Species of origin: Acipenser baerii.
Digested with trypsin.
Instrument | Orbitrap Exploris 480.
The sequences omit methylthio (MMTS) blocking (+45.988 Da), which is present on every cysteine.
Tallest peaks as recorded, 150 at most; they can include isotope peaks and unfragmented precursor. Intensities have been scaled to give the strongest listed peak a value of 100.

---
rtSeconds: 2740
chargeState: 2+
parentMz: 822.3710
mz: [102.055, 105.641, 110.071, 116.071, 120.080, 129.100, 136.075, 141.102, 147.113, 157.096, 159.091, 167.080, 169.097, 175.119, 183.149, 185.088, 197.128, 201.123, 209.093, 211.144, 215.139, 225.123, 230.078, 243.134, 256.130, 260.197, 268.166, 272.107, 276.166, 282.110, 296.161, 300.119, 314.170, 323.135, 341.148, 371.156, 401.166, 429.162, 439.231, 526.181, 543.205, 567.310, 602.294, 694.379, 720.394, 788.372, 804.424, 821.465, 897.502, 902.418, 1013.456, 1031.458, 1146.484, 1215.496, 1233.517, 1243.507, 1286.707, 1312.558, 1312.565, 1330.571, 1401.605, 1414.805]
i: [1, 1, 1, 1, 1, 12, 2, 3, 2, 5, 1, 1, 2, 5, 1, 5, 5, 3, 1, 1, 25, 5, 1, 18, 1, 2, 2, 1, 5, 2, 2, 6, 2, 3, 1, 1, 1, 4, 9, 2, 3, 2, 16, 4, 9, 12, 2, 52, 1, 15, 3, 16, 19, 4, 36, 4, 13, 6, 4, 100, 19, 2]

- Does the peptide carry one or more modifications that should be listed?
  Modifications to report: none.

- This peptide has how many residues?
  Residue count: 13.

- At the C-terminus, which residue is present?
  Arginine, i.e. R.

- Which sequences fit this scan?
  1. ELAPSDENWYYTR	99%

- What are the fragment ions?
  - 102.055: a1
- 136.075: imm(Y)
- 141.102: internal AP-CO
- 159.091: imm(W)
- 169.097: internal AP
- 175.119: y1
- 215.139: a2
- 225.123: b2-H2O
- 243.134: b2
- 256.130: internal APS
- 276.166: y2
- 282.110: internal PSD-H2O
- 296.161: b3-H2O
- 300.119: internal PSD
- 314.170: b3
- 371.156: internal APSD
- 429.162: internal PSDE
- 439.231: y3
- 543.205: internal PSDEN
- 602.294: y4
- 788.372: y5
- 902.418: y6
- 1013.456: y7-H2O
- 1031.458: y7
- 1146.484: y8
- 1215.496: y9-H2O
- 1233.517: y9
- 1312.558: y10-H2O
- 1330.571: y10
- 1401.605: y11